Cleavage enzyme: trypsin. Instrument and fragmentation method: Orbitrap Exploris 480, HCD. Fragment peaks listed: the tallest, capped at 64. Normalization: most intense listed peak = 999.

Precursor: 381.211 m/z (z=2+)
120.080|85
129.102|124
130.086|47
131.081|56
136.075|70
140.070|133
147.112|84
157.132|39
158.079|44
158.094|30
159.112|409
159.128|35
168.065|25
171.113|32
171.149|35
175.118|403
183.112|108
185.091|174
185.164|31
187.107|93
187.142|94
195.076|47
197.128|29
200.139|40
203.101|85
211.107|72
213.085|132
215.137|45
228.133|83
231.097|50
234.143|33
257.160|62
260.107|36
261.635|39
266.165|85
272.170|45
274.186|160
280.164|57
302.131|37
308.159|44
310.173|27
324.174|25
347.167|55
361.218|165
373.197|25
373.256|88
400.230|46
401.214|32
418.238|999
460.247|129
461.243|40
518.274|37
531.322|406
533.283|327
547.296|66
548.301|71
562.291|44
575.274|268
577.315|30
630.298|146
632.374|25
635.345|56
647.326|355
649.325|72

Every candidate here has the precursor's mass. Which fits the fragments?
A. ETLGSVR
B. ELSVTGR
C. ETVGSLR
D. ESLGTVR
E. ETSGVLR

A, peptide ETLGSVR.

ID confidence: firm, 99%
Labelled peaks:
158.094  y1-NH3
175.118  y1
203.101  a2
213.085  b2-H2O
231.097  b2
257.160  y2-NH3
266.165  y5++
274.186  y2
361.218  y3
400.230  y4-H2O
401.214  y4-NH3
418.238  y4
531.322  y5
632.374  y6